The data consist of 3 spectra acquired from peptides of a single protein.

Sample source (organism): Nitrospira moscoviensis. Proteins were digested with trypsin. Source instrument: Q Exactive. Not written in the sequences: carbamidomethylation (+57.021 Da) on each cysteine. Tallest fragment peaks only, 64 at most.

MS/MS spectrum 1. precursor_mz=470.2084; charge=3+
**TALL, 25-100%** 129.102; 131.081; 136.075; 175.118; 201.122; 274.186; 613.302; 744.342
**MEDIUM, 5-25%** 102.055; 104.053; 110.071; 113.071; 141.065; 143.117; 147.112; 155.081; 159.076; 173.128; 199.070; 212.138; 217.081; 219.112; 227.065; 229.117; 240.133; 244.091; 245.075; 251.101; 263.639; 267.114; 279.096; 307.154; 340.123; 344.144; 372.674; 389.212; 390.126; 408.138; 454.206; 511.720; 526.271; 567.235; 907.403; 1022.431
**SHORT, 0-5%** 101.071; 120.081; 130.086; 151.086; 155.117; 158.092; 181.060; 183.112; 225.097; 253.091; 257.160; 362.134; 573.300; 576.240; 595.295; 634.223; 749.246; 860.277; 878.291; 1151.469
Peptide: GTVEDYMSHDVR 99%
Peaks accounted for: 175.12 y1, 274.19 y2, 389.21 y3, 526.27 y4, 263.64 y4 2+, 613.30 y5, 307.15 y5 2+, 744.34 y6, 372.67 y6 2+, 907.40 y7, 454.21 y7 2+, 1022.43 y8, 511.72 y8 2+, 1151.47 y9, 576.24 y9 2+, 159.08 b2, 158.09 y1-NH3, 257.16 y2-NH3, 595.30 y5-H2O, 567.24 y9-H2O 2+, 141.07 b2-H2O, 240.13 b3-H2O, 131.08 a2, 173.13 int. TV-CO, 183.11 int. TV-H2O, 201.12 int. TV, 217.08 int. ED-CO, 225.10 int. SH, 227.07 int. ED-H2O, 229.12 int. VE, 245.08 int. ED, 251.10 int. DY-CO, 253.09 int. HD, 279.10 int. DY, 340.12 int. SHD, 344.14 int. VED, 390.13 int. EDY-H2O, 408.14 int. EDY, 102.06 imm. E, 104.05 imm. M, 110.07 imm. H, 136.08 imm. Y

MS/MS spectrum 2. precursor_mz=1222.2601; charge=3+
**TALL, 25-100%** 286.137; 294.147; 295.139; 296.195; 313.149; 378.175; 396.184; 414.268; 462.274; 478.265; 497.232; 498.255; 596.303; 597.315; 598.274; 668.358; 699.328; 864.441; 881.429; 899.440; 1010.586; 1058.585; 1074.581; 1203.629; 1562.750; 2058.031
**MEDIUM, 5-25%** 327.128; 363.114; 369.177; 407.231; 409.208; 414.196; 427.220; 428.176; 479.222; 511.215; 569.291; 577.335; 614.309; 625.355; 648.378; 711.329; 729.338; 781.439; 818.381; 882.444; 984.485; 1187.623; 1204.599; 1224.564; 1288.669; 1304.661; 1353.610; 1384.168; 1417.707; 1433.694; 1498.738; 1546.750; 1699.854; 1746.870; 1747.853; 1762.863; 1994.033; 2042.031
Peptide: GLDPNTTTVMACMSKPVVSIEETEPLSEAVALM[+15.9949]K 99%
Peaks accounted for: 294.15 y2, 407.23 y3, 478.27 y4, 577.34 y5, 648.38 y6, 864.44 y8, 1074.58 y10, 1203.63 y11, 1304.66 y12, 1433.69 y13, 1562.75 y14, 1762.86 y16, 2058.03 y19, 1747.85 y32 2+, 286.14 b3, 497.23 b5, 598.27 b6, 699.33 b7, 899.44 b9, 414.27 y4-CH4SO, 1010.59 y10-CH4SO, 479.22 b5-H2O, 881.43 b9-H2O, 295.14 int. PNT-H2O, 296.20 int. PVV, 313.15 int. PNT, 327.13 int. DPN, 363.11 int. MAC, 414.20 int. PNTT, 428.18 int. DPNT, 498.26 int. PLSEA, 614.31 int. PNTTTV, 625.36 int. PVVSIE

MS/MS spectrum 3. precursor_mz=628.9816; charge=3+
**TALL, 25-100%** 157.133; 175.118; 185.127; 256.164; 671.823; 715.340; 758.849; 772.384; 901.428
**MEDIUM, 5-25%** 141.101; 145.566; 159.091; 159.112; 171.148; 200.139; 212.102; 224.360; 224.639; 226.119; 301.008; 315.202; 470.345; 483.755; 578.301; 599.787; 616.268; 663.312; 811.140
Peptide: ALALSSGPTWEGHSMGKR 99%
Peaks accounted for: 175.12 y1, 578.30 y5, 772.38 y7, 901.43 y8, 671.82 y12 2+, 715.34 y13 2+, 758.85 y14 2+, 185.13 b2, 256.16 b3, 663.31 y12-NH3 2+, 157.13 a2, 159.09 imm. W

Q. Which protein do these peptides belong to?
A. CBS domain-containing protein (NITMOv2_1283, A0A0K2G9R5).

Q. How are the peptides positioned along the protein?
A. ALALSSGPTWEGHSMGKR (15-32), GTVEDYMSHDVR (159-170), GLDPNTTTVMACMSKPVVSIEETEPLSEAVALMK (218-251).

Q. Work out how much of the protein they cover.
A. Of the 283 residues in the protein, the peptides cover 64, or 23%.